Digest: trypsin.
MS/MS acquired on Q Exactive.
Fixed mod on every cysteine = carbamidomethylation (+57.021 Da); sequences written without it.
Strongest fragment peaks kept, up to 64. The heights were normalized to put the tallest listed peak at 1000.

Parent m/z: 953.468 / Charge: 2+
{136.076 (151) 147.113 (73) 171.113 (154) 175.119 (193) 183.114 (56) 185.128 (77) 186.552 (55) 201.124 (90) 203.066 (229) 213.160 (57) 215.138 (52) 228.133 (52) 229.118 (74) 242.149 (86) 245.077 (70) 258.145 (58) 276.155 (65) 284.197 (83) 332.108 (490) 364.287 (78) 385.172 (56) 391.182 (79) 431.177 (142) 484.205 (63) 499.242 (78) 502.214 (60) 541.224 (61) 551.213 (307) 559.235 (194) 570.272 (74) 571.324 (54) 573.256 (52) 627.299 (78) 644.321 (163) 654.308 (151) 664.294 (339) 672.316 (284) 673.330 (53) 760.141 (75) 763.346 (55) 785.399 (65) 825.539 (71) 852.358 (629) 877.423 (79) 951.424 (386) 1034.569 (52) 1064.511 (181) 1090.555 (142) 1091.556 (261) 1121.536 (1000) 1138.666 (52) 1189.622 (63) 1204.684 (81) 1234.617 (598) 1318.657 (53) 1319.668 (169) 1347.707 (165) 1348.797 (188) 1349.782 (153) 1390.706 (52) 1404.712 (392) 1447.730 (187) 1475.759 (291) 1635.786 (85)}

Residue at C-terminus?
Lysine (K)

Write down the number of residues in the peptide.
The peptide is 18 residues long.

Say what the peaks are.
147.113 → y1
171.113 → internal VA
201.124 → internal EV-CO
203.066 → b2
213.160 → internal LV
228.133 → internal VAG
229.118 → internal EV
242.149 → internal AGL
245.077 → internal DE
258.145 → y2-H2O
276.155 → y2
284.197 → internal GLI
332.108 → b3
391.182 → y3
431.177 → b4
484.205 → b5-H2O
502.214 → b5
541.224 → b6-H2O
551.213 → y4
559.235 → b6
644.321 → a7
654.308 → b7-H2O
664.294 → y5
672.316 → b7
785.399 → b8
852.358 → y7
951.424 → y8
1064.511 → y9
1121.536 → y10
1234.617 → y11
1347.707 → y12
1404.712 → y13
1475.759 → y14

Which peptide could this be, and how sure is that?
SDEVAGLIGLVGMLCDEK - 99%

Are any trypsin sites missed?
No.

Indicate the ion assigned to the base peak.
m/z 1121.536 is assigned as y10, that is, the last 10 residues (GLVGMLCDEK), charge 1+.

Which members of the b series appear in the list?
b2, b3, b4, b5, b6, b7 and b8.